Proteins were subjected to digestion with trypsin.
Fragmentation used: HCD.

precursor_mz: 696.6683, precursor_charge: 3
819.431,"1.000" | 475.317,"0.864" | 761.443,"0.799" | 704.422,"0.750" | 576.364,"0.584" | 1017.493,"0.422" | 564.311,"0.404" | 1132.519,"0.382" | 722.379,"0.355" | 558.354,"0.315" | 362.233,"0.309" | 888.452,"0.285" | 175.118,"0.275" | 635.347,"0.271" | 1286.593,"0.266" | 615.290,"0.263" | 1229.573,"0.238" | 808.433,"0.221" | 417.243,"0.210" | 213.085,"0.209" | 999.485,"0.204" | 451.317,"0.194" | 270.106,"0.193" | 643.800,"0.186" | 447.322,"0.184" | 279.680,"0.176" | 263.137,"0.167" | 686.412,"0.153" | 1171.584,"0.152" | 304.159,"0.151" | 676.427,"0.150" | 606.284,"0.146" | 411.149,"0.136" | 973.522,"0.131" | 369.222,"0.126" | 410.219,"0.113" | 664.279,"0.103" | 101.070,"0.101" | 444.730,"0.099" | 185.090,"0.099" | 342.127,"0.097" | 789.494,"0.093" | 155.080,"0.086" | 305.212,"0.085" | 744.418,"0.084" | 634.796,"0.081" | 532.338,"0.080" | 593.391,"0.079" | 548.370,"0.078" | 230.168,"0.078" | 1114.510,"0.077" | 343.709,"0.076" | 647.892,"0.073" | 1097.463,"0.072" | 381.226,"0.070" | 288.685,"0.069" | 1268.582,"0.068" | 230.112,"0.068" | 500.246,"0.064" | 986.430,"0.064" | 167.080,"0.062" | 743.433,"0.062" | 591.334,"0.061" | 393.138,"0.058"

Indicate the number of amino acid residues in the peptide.
It contains 16 residues.

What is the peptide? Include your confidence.
[+304.2071]-GITQGPDES[+79.9663]PSAFLER, 99%

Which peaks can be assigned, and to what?
  101.070 immonium Q
  155.080 internal GP
  167.080 internal PS-H2O
  175.118 y1
  185.090 internal PS
  213.085 internal PD
  230.112 internal TQ
  270.106 internal GPD
  304.159 y2
  305.212 intact tag
  342.127 internal PDE
  362.233 b1
  410.219 y7²⁺
  417.243 y3
  444.730 y8-H3PO4²⁺
  447.322 a2
  475.317 b2
  548.370 a3
  558.354 b3-H2O
  564.311 y4
  576.364 b3
  615.290 y11-H3PO4²⁺
  635.347 y5
  643.800 y12-H3PO4²⁺
  664.279 y11²⁺
  676.427 a4
  686.412 b4-H2O
  704.422 b4
  722.379 y6
  743.433 b5-H2O
  744.418 b5-NH3
  761.443 b5
  819.431 y7
  888.452 y8-H3PO4
  973.522 b7
  986.430 y8
  1017.493 y9-H3PO4
  1097.463 y9-H2O
  1132.519 y10-H3PO4
  1171.584 b9-H3PO4
  1229.573 y11-H3PO4
  1286.593 y12-H3PO4

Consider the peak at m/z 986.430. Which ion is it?
m/z 986.430 is labelled y8, which refers to the last 8 residues (SPSAFLER), charge 1+.

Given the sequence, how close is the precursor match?
The m/z should be 696.6705 in theory, so the error is -3.2 ppm.

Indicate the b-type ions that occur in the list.
b1, b2, b3, b4, b5 and b7.